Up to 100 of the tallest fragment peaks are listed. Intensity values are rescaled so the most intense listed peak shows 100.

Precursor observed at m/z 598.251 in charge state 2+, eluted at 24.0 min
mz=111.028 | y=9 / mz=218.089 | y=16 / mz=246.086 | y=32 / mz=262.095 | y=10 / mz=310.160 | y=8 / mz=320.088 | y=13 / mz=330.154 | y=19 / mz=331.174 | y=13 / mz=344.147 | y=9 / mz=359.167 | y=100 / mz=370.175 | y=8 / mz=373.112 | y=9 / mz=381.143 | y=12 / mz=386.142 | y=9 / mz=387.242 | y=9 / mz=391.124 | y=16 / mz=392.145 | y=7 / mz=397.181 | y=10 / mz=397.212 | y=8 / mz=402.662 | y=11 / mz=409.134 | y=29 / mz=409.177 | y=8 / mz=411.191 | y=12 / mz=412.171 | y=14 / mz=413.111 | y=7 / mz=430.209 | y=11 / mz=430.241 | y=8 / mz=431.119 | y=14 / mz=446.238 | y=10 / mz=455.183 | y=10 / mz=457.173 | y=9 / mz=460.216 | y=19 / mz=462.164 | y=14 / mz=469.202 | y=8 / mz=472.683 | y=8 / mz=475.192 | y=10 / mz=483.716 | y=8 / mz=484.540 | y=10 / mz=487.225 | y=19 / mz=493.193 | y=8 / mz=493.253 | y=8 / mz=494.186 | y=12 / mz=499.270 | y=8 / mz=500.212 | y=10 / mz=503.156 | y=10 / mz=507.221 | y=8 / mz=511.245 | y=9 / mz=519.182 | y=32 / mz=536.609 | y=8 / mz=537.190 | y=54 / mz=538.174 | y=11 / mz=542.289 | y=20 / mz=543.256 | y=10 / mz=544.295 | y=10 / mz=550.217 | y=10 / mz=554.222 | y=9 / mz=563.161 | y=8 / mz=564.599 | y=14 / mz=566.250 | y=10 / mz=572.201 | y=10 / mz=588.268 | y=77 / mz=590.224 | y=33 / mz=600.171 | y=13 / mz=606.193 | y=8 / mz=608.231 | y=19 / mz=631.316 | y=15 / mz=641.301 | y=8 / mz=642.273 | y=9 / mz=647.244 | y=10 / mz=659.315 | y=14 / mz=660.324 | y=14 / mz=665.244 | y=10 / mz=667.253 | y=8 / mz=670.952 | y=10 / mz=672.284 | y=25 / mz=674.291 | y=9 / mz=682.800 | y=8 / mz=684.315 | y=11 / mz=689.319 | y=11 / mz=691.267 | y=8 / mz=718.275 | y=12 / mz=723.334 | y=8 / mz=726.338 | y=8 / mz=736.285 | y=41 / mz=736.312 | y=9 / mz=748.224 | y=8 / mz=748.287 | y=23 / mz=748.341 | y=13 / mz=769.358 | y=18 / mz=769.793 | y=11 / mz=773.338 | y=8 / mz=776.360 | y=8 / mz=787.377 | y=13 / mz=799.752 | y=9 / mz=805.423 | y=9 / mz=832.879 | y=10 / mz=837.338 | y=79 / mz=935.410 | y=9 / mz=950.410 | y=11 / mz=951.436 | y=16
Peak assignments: 409.134 y4; 537.190 y5 +Q; 608.231 y6 +A; 736.285 y8 +GA; 837.338 y9 +T; 950.410 y10 +I; 246.086 b2 +NM; 359.167 b3 +I; 460.216 b4 +T; 588.268 b6 +GA; 659.315 b7 +A; 787.377 b8 +Q; 391.124 y4-H2O; 519.182 y5-H2O; 590.224 y6-H2O; 672.284 y8-CH4SO; 718.275 y8-H2O; 773.338 y9-CH4SO; 500.212 b5-NH3; 641.301 b7-H2O; 642.273 b7-NH3; 769.358 b8-H2O; 331.174 a3; 631.316 a7; 566.250 parent-CH4SO²⁺; 320.088 M(+15.99)DG internal; 462.164 AQM(+15.99)D internal
Peptide candidates:
1. NMITGAAQM(+15.99)DGA	0.99
Calculated mass: 1194.5009 Da
Explained intensity: 49%
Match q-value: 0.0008
Protein's organism: Escherichia coli
Order taken from the database: N1-M2, G5-A6, M9-A12

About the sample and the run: Peptides were produced with trypsin as the protease.